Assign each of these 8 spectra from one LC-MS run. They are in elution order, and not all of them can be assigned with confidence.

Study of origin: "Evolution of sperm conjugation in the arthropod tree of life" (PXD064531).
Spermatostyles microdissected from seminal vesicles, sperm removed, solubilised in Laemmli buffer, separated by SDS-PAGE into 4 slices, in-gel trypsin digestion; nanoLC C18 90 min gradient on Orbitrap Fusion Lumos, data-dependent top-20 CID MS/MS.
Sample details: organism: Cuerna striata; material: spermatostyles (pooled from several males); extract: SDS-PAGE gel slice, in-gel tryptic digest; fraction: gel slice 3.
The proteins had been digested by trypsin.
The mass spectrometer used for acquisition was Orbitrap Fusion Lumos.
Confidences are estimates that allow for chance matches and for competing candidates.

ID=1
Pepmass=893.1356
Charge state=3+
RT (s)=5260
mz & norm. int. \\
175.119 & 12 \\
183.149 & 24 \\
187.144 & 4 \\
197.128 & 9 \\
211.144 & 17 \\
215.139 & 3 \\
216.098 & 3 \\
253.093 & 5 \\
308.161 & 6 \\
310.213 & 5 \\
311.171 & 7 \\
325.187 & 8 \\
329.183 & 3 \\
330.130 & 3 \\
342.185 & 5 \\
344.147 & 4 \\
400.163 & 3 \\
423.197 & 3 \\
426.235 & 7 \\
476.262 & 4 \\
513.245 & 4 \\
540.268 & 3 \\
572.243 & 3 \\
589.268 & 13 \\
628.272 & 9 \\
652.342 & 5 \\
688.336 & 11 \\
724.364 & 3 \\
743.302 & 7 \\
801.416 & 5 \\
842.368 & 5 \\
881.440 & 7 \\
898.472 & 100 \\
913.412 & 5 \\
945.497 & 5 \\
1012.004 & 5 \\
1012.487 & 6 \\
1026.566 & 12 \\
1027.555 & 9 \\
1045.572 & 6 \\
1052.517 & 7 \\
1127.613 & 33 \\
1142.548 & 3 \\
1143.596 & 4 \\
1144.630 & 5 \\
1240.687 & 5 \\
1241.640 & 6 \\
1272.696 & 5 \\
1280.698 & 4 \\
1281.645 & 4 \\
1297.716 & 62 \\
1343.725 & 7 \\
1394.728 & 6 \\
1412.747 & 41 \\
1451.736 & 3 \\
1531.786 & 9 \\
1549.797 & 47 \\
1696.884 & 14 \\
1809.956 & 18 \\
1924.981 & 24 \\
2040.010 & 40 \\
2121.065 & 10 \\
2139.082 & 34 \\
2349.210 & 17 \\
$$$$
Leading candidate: ITNPIVN(deam)DLFHDGLTKPLVNNADR
Chance of being right: 98%
Other contenders: nothing close
PTMs: deamidation on N7
Molecular formula: C118H189N33O38
Error: -0.8 ppm
Explained intensity: 84%
Backbone bonds with an ion: 19 of 23
Protein: Amine oxidase domain-containing protein (g.27989, A0A1B6H337)
Order not fixed by the main ion series: I1-T2, N20-D23
Annotation: y(8) = 898.472; y(12) = 1297.716; y(14) = 1549.797; y(13) = 1412.747; y(18) = 2040.010; y(19) = 2139.082; y(10) = 1127.613; y(17) = 1924.981; PI-CO internal = 183.149; y(16) = 1809.956; y(21) = 2349.210; PI internal = 211.144; y(15) = 1696.884; y(5) = 589.268; y(1) = 175.119; y(9) = 1026.566; y(6) = 688.336; y(19)-H2O = 2121.065; y(14)-H2O = 1531.786; b(2)-H2O = 197.128; NPI internal = 325.187; b(4) = 426.235; y(8)-NH3 = 881.440; b(3)-H2O = 311.171; y(13)-H2O = 1394.728; y(7) = 801.416; HD internal = 253.093; y(18)-NH3^2 = 1012.004; y(11) = 1240.687; PIV internal = 310.213; DLFH internal = 513.245; N(deam)DL internal = 344.147; a(2) = 187.144; y(12)-NH3 = 1280.698; b(2) = 215.139; HDGL internal = 423.197; y(5)-NH3 = 572.243; PIVN(deam)D internal = 540.268; TN internal = 216.098; VN(deam)D internal = 330.130; b(3) = 329.183; FHD internal = 400.163

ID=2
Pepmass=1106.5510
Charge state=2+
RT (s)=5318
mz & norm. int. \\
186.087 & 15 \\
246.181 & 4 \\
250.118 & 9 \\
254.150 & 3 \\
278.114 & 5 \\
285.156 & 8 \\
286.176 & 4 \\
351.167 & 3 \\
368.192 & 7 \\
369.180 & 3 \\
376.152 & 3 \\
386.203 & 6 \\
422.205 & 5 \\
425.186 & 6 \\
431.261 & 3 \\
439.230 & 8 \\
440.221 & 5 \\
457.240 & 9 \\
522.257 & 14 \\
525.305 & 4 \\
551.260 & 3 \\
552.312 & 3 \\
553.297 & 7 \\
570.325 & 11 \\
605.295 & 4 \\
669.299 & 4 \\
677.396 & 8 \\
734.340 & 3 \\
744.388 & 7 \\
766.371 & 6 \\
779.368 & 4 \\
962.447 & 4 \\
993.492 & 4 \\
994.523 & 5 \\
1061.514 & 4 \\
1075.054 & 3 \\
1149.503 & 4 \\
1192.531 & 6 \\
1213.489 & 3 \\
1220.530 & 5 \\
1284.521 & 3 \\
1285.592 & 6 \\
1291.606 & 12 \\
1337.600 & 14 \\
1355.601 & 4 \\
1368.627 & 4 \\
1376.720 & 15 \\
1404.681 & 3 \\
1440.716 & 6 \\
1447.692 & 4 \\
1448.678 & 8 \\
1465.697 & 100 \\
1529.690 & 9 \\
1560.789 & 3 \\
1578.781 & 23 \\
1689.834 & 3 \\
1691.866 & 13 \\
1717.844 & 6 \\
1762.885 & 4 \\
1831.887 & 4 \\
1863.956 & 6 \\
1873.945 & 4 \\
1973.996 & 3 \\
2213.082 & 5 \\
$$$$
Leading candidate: ANVTALLPM(ox)YENLPSENAVK with a sodium ion in place of a proton (+21.982 Da) (unlocalised)
Chance of being right: 85%
Other contenders: nothing close
Protein: Cytosol aminopeptidase domain-containing protein (g.27273, A0A1B6GLC1)
Annotation: y(13)-CH4SO = 1465.697; y(14)-CH4SO = 1578.781; b(2) = 186.087; y(15)-CH4SO = 1691.866; b(6) = 570.325; b(5) = 457.240; y(13) = 1529.690; b(5)-H2O = 439.230; b(3) = 285.156; b(6)-NH3 = 553.297; b(4)-H2O = 368.192; y(17)-CH4SO = 1863.956; y(11) = 1285.592; b(16)-CH4SO = 1717.844; b(4) = 386.203; y(7) = 766.371; y(9) = 993.492; b(17)-CH4SO = 1831.887; y(2) = 246.181; TAL internal = 286.176; y(4) = 431.261; b(6)-H2O = 552.312; b(4)-NH3 = 369.180

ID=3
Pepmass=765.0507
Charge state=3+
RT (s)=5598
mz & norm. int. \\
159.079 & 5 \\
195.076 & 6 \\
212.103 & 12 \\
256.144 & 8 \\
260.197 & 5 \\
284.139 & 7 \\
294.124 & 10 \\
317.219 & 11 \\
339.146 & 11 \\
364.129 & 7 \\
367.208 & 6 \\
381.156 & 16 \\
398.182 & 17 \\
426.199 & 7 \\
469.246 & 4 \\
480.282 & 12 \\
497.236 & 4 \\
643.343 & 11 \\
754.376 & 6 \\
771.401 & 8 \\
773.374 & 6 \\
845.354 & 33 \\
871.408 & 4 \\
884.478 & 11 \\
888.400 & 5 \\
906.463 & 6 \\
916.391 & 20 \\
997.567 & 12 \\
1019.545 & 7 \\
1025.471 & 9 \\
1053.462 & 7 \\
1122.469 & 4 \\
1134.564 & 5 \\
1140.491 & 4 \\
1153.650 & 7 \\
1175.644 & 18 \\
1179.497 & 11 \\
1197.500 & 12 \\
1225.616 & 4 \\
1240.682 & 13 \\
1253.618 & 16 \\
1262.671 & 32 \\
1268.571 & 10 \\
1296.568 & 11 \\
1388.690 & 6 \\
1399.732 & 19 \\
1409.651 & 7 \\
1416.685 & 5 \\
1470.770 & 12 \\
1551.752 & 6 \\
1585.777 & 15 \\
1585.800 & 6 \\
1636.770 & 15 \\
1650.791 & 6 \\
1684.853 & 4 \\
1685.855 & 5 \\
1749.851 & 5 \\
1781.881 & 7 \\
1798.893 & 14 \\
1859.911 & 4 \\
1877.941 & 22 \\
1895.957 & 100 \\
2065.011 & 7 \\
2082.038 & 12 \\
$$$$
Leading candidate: NPWPNVDAHSGVLLQYYGLK, carrying a sodium ion in place of a proton (+21.982 Da) at an undetermined site
Chance of being right: 90%
Other contenders: nothing close
Annotation: y(17) = 1895.957; b(7) = 845.354; y(17)-H2O = 1877.941; b(8) = 916.391; b(3) = 398.182; b(3)-NH3 = 381.156; y(16) = 1798.893; y(11) = 1240.682; y(8) = 997.567; b(11) = 1197.500; b(2) = 212.103; y(4) = 480.282; y(18) = 2082.038; y(7) = 884.478; b(12) = 1296.568; y(3) = 317.219; b(11)-H2O = 1179.497; y(5) = 643.343; a(12) = 1268.571; y(6) = 771.401; PW-CO internal = 256.144; b(9) = 1053.462; PW internal = 284.139; y(18)-NH3 = 2065.011; b(13) = 1409.651; y(10) = 1153.650; y(16)-NH3 = 1781.881; b(15) = 1650.791; y(6)-NH3 = 754.376; b(2)-NH3 = 195.076; y(14) = 1585.800; y(15) iso1 = 1685.855; a(8) = 888.400; y(2) = 260.197; y(15) = 1684.853; YYGL internal = 497.236; b(10) = 1140.491; b(10)-H2O = 1122.469

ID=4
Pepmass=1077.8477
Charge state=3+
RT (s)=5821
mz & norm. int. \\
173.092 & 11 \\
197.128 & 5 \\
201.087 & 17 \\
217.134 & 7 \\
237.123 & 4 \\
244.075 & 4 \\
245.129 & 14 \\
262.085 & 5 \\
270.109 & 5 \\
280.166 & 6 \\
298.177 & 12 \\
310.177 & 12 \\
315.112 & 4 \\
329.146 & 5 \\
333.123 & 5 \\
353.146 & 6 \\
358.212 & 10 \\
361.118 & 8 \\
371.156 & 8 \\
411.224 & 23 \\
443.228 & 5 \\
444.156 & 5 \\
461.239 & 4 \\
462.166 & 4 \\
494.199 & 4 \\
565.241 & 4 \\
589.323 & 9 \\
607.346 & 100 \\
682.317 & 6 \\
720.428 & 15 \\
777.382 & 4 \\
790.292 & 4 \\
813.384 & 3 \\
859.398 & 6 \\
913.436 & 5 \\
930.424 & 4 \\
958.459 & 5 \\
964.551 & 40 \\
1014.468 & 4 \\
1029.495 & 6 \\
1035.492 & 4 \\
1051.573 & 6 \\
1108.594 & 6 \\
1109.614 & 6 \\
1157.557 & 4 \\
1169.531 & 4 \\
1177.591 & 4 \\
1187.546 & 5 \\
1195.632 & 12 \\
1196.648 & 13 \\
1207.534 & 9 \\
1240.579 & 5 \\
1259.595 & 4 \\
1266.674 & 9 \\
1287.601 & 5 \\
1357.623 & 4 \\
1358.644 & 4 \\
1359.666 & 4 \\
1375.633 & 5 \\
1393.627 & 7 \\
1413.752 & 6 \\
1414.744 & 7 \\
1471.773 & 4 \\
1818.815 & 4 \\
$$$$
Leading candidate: AEC(cam)TAEQAYIHTN(deam)GTAVFASGSPFLPVTYK
Chance of being right: 85%
Other contenders: nothing close
PTMs: carbamidomethylation on C3 and deamidation on N13
Molecular formula: C145H215N35O47S
Error: -0.5 ppm
Explained intensity: 64%
Backbone bonds with an ion: 11 of 29
Order not fixed by the main ion series: A1-E2, A5-V17, S20-S22, P23-F24, P26-V27, Y29-K30
Annotation: y(5) = 607.346; y(8) = 964.551; y(3) = 411.224; b(2) = 201.087; y(6) = 720.428; PF internal = 245.129; PVT internal = 298.177; y(11) = 1195.632; y(2) = 310.177; a(2) = 173.092; PFL internal = 358.212; y(12) = 1266.674; b(3) = 361.118; y(13) iso1 = 1414.744; PF-CO internal = 217.134; y(13) = 1413.752; PVT-H2O internal = 280.166; C(cam)T internal = 262.085; AEQ internal = 329.146; b(4)-H2O = 444.156; PV internal = 197.128; a(3) = 333.123; b(4) = 462.166; PVTY internal = 461.239; C(cam)T-H2O internal = 244.075; y(22)-NH3^2 = 1177.591

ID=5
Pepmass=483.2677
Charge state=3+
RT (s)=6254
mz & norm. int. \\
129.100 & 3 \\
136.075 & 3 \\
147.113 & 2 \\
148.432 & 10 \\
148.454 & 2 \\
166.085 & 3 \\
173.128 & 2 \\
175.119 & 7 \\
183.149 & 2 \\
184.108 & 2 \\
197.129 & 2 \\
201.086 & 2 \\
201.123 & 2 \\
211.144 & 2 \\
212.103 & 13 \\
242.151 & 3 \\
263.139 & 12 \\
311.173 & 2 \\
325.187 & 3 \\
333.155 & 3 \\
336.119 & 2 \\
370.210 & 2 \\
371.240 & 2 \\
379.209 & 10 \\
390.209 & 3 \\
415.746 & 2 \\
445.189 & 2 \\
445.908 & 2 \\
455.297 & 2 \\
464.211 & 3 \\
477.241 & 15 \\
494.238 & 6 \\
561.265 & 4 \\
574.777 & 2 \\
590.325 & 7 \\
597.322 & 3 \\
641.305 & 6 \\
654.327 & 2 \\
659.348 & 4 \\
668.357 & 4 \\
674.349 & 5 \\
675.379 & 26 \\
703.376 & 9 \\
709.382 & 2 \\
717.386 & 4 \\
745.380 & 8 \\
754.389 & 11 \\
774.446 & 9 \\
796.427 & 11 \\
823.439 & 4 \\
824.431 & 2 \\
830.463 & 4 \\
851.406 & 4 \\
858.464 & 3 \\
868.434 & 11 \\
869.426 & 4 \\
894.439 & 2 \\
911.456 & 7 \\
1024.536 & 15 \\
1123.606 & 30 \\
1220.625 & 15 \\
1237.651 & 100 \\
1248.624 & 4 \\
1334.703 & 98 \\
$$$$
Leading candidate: LPNVIDALLSTNR and a sodium ion in place of a proton (+21.982 Da), position not fixed by the fragments
Chance of being right: 90%
Other contenders: nothing close
Annotation: y(11) = 1237.651; y(12) = 1334.703; y(10) = 1123.606; y(9) = 1024.536; y(4) = 477.241; y(11)-NH3 = 1220.625; PN internal = 212.103; y(7) = 774.446; b(7) = 745.380; y(5) = 590.325; y(1) = 175.119; y(8) = 911.456; b(6) = 674.349; a(7) = 717.386; y(12)-NH3^2 = 659.348; PNVID(na) internal = 561.265; b(8) = 858.464; y(3) = 390.209; NVID(na) internal = 464.211; b(3) = 325.187; PN-CO internal = 184.108; LS internal = 201.123; a(2) = 183.149; PNV internal = 311.173; LS-CO internal = 173.128; b(2) = 211.144

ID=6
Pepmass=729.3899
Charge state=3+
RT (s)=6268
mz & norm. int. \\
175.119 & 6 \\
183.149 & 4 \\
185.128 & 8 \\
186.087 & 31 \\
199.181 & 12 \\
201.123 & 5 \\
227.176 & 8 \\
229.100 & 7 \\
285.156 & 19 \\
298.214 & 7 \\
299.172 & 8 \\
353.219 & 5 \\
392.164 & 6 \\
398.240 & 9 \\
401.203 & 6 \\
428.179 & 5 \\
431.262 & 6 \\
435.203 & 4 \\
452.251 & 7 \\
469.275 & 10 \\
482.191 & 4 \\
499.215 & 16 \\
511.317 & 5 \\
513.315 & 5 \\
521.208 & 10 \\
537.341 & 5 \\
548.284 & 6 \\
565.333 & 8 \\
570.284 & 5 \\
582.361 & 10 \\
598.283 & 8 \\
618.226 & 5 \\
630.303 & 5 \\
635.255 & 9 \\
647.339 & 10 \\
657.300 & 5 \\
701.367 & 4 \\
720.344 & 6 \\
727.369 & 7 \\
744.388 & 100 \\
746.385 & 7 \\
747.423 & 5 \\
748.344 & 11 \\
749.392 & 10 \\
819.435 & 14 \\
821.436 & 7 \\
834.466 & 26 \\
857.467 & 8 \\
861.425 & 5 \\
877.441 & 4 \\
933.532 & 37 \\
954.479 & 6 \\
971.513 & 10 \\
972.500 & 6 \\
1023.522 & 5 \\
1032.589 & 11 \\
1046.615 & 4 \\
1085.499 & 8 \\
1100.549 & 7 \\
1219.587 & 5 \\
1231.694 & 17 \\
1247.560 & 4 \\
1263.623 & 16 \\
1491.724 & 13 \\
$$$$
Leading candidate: ANVLALLPMYENLPSENAVK
Chance of being right: 75%
Other contenders: nothing close
Annotation: y(7) = 744.388; b(2) = 186.087; b(3) = 285.156; y(11) = 1263.623; PSENA internal = 499.215; y(13) = 1491.724; LL-CO internal = 199.181; b(6) = 582.361; b(5) = 469.275; PMYE internal = 521.208; y(9) = 971.513; y(6) = 647.339; b(4) = 398.240; LL internal = 227.176; LA internal = 185.128; b(6)-NH3 = 565.333; y(8) = 857.467; PSENAV internal = 598.283; LAL internal = 298.214; PM internal = 229.100; y(7)-NH3 = 727.369; y(10) = 1100.549; b(5)-NH3 = 452.251; y(4) = 431.262; PMY internal = 392.164; PSEN internal = 428.179; y(6)-NH3 = 630.303

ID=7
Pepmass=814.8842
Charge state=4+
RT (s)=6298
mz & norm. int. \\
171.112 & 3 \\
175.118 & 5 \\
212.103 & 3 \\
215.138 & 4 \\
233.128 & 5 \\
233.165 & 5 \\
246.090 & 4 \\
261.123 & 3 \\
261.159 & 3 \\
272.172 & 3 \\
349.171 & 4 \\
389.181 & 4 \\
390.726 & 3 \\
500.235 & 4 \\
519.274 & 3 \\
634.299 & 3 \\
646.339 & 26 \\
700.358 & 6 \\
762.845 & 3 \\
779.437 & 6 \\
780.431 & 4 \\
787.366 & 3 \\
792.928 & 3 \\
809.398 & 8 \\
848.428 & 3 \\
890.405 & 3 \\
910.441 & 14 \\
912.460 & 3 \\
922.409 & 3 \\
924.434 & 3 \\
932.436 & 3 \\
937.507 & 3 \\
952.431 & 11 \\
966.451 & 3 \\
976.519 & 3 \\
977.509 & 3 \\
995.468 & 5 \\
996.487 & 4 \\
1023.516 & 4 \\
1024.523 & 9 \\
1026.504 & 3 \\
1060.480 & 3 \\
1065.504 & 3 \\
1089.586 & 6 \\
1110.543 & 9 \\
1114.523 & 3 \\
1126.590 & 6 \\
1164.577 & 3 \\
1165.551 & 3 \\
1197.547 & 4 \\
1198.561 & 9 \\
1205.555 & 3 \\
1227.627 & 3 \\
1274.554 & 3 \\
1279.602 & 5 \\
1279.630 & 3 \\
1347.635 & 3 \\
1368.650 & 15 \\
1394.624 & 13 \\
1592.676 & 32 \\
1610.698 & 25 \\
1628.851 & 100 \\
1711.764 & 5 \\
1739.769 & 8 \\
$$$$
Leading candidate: MNVFHWHIVDDESFPYQSITYPSLSDK as its M+1 isotope
Chance of being right: 90%
Other contenders: nothing close
PTMs: none
Molecular formula: C150H211N35O45S
Explained intensity: 35%
Backbone bonds with an ion: 11 of 26
Order not fixed by the main ion series: M1-N2, V3-H7, E12-S13, F14-I19, P22-L24, S25-K27
Annotation: b(13)-H2O = 1592.676; y(6) = 646.339; b(13) = 1610.698; y(8) = 910.441; b(11) = 1394.624; b(7) = 952.431; y(7) = 809.398; b(14)-H2O = 1739.769; b(10) = 1279.602; PSLSD internal = 500.235; PYQ internal = 389.181; b(2) = 246.090; y(3) = 349.171; b(8) = 1065.504; b(9) = 1164.577

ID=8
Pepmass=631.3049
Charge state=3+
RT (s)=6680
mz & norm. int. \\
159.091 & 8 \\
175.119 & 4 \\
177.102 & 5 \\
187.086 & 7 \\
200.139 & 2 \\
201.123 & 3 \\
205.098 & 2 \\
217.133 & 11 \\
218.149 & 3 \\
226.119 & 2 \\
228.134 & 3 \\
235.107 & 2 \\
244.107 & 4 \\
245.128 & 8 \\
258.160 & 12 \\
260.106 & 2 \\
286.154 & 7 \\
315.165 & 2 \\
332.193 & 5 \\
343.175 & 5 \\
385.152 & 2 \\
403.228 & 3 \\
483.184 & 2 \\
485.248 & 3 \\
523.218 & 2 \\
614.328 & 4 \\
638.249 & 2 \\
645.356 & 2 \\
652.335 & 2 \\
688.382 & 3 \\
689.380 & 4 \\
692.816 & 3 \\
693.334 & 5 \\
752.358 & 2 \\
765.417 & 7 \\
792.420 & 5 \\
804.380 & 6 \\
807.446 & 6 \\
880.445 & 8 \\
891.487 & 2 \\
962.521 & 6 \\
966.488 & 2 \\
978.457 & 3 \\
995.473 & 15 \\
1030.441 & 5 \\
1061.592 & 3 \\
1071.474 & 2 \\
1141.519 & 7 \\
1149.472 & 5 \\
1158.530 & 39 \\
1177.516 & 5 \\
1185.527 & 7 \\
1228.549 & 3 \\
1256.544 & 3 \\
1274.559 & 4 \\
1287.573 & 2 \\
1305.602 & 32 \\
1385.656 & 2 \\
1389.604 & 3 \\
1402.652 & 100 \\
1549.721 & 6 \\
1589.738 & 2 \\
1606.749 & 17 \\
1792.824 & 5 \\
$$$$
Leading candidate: VWGFPFYDDINLANAK with a sodium ion in place of a proton (+21.982 Da); the site is not settled
Chance of being right: 90%
Other contenders: nothing close
Protein: Cytosol aminopeptidase domain-containing protein (g.27273, A0A1B6GLC1)
Annotation: y(12) = 1402.652; y(10) = 1158.530; y(11) = 1305.602; y(14) = 1606.749; y(9) = 995.473; a(2) = 258.160; FP-CO internal = 217.133; imm W = 159.091; y(8) = 880.445; FP internal = 245.128; b(2) = 286.154; y(10)-NH3 = 1141.519; y(13) = 1549.721; b(3) = 343.175; GF-CO internal = 177.102; y(15) = 1792.824; b(9) = 1149.472; y(3) = 332.193; WG internal = 244.107; y(2) = 218.149; IN internal = 228.134; y(4) = 403.228; y(9)-NH3 = 978.457; y(2)-NH3 = 201.123; y(2)-H2O = 200.139; PFYD internal = 523.218; y(3)-NH3 = 315.165; GF internal = 205.098